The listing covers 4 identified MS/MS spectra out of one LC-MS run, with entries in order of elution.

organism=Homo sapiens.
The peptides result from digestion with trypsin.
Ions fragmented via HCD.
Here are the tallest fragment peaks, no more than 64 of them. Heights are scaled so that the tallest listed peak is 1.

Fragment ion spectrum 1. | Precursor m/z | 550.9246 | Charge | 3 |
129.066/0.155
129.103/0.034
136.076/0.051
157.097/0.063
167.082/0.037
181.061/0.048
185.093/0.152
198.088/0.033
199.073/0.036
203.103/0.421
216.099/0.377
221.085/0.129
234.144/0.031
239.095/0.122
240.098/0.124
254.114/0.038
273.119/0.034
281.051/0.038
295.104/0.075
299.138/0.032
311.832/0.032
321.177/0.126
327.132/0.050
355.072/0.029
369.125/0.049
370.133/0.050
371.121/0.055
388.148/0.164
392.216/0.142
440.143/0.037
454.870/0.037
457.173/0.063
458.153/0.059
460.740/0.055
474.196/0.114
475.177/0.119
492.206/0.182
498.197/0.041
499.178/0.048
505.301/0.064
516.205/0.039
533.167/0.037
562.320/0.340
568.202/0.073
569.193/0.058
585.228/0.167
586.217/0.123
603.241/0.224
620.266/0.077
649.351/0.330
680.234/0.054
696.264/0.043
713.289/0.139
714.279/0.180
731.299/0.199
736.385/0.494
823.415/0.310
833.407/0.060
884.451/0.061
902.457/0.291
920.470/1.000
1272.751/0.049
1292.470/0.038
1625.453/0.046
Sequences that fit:
  TNGDSQQPSSSGLASSK (confidence 0.99)
Formula: C64H107N21O30
Share of listed intensity explained: 69%
Organism: Homo sapiens
Fragment ions: 129.103 y1-H2O, 157.097 internal PS-CO, 167.082 internal PS-H2O, 185.093 internal PS, 198.088 b2-H2O, 199.073 b2-NH3, 216.099 b2, 234.144 y2, 273.119 b3, 321.177 y3, 370.133 b4-H2O, 371.121 b4-NH3, 388.148 b4, 392.216 y4, 457.173 b5-H2O, 458.153 b5-NH3, 460.740 y10++, 475.177 b5, 505.301 y5, 562.320 y6, 585.228 b6-H2O, 586.217 b6-NH3, 603.241 b6, 649.351 y7, 713.289 b7-H2O, 714.279 b7-NH3, 731.299 b7, 736.385 y8, 823.415 y9, 902.457 y10-H2O, 920.470 y10

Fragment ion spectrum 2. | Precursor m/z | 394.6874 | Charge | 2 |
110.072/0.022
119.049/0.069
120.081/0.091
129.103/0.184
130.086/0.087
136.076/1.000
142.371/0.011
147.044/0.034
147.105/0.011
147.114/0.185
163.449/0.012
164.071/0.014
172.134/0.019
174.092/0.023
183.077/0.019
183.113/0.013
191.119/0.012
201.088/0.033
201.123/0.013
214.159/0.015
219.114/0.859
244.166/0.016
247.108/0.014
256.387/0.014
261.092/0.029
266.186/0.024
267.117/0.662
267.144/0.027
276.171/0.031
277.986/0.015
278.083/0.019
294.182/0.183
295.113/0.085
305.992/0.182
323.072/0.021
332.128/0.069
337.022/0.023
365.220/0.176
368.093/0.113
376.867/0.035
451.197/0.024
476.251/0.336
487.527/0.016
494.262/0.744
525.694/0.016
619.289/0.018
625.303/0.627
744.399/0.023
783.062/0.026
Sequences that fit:
  YMEAFK (confidence 0.99)
Formula: C37H53N7O10S
Share of listed intensity explained: 86%
Organism: Homo sapiens
Fragment ions: 120.081 imm. F, 129.103 y1-H2O, 130.086 y1-NH3, 136.076 imm. Y, 147.114 y1, 183.077 internal EA-H2O, 191.119 internal AF-CO, 201.088 internal EA, 219.114 internal AF, 261.092 internal ME, 267.117 a2, 276.171 y2-H2O, 294.182 y2, 295.113 b2, 332.128 internal MEA, 365.220 y3, 476.251 y4-H2O, 494.262 y4, 625.303 y5

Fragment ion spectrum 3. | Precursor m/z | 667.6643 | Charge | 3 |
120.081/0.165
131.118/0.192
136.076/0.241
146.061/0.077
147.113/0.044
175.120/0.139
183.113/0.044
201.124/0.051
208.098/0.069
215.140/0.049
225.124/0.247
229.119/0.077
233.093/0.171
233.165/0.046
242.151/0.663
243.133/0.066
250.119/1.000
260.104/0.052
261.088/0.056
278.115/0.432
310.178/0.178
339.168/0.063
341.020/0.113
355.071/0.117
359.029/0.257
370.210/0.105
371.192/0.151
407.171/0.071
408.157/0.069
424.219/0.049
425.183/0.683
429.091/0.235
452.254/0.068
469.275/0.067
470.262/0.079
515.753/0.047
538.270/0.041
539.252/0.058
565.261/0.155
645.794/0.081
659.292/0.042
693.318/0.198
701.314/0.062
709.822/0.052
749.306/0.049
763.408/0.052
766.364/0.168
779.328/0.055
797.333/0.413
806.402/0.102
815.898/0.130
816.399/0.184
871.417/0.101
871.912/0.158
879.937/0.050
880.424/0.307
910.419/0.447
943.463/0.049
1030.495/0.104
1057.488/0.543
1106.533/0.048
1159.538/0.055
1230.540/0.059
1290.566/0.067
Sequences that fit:
  LQQ(deam)VLQMESHIQSTSDR (confidence 0.98)
Formula: C82H137N25O31S
Share of listed intensity explained: 33%
Organism: Homo sapiens
Fragment ions: 175.120 y1, 225.124 b2-NH3, 242.151 b2, 371.192 b3, 452.254 b4-H2O, 470.262 b4, 515.753 y9++, 565.261 y5, 645.794 y11++, 693.318 y6, 701.314 y12-NH3++, 709.822 y12++, 766.364 y13++, 806.402 y7, 815.898 y14++, 816.399 y14++ isotope, 871.417 y15-H2O++, 871.912 y15-NH3++, 880.424 y15++, 943.463 y8, 1030.495 y9, 1159.538 y10

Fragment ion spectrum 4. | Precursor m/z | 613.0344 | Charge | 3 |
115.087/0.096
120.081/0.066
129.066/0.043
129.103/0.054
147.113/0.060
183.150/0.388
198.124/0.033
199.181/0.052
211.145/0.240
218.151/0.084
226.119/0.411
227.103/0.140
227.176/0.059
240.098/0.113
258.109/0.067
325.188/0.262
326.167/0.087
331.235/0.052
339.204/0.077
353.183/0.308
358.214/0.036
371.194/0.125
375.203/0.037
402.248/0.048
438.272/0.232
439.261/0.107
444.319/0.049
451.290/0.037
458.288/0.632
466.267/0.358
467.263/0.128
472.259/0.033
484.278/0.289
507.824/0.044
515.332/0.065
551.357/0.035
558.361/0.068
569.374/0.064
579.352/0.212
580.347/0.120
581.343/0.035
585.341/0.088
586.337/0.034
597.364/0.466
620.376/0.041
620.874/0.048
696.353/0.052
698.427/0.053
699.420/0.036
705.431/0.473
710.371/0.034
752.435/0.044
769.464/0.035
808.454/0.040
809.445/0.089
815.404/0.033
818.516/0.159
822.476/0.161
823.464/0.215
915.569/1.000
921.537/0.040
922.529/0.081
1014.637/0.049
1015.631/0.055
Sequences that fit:
  EQLIIPQ(deam)VPLFNILAK (confidence 0.98)
Formula: C88H145N19O23
Share of listed intensity explained: 71%
Organism: Homo sapiens
Fragment ions: 120.081 imm. F, 129.103 y1-H2O, 147.113 y1, 183.150 internal IP-CO, 199.181 internal LI-CO, 211.145 internal IP, 218.151 y2, 227.103 internal PQ(deam), 227.176 internal LI, 240.098 b2-H2O, 258.109 b2, 331.235 y3, 353.183 b3-H2O, 358.214 internal PLF, 371.194 b3, 375.203 internal LFN, 444.319 y4, 458.288 y8++, 466.267 b4-H2O, 472.259 internal PLFN, 484.278 b4, 507.824 y9++, 558.361 y5, 579.352 b5-H2O, 585.341 internal PLFNI, 597.364 b5, 620.874 y11++, 698.427 internal PLFNIL, 705.431 y6, 818.516 y7, 823.464 b7, 915.569 y8, 922.529 b8, 1014.637 y9